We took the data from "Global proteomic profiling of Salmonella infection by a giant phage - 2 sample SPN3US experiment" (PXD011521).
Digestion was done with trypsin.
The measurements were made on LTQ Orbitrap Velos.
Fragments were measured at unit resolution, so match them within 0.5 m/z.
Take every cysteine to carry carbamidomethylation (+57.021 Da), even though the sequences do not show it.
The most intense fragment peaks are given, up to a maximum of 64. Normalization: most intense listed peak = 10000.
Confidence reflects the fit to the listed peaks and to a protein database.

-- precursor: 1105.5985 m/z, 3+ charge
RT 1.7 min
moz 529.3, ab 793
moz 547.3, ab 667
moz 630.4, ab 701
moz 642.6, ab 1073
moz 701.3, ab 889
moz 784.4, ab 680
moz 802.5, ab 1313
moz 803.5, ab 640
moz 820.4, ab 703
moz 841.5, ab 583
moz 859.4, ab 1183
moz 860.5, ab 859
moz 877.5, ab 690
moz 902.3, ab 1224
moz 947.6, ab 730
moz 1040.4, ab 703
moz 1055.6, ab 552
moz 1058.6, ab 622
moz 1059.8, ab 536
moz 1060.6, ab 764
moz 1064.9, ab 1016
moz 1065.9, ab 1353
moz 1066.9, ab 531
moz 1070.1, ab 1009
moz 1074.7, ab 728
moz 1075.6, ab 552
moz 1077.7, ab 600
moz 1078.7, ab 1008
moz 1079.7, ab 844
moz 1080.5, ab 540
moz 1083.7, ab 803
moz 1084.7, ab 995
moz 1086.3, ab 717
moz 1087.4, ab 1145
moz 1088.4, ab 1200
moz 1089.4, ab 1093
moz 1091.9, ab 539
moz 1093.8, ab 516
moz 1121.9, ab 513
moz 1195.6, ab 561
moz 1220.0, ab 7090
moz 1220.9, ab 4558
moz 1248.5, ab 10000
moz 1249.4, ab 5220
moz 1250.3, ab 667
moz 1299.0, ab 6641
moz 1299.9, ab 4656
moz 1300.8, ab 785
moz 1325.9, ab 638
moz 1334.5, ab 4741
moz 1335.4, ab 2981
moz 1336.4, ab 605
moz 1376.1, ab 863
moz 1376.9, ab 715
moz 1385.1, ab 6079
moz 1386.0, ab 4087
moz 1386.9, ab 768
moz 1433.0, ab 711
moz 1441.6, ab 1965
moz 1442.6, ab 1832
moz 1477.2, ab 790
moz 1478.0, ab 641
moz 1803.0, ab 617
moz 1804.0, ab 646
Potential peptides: {"M[+15.9949]GSAALTATGPVLNVLPLAVNLHATEDLPTLAK": "high, 99%"}
Monoisotopic mass: 3313.7956 Da | Precursor mass error: -6.6 ppm | Observed mass: 3313.774 Da
Interpreted peaks:
mz,ion
642.6,y6
1058.6,y10
1195.6,y11
1803.0,y17
902.3,y17(2+)
1064.9,y20(2+)
1121.9,y21(2+)
1220.0,y23(2+)
1248.5,y24(2+)
1299.0,y25(2+)
1334.5,y26(2+)
1385.1,y27(2+)
1441.6,y28(2+)
1477.2,y29(2+)
547.3,b6
820.4,b9
877.5,b10
1060.6,b22(2+)
701.3,b8-18
802.5,b9-18
859.4,b10-18
1055.6,b12-18
1376.1,y27-18(2+) or y27-17(2+)
803.5,b9-18 M+1
1804.0,y17 M+1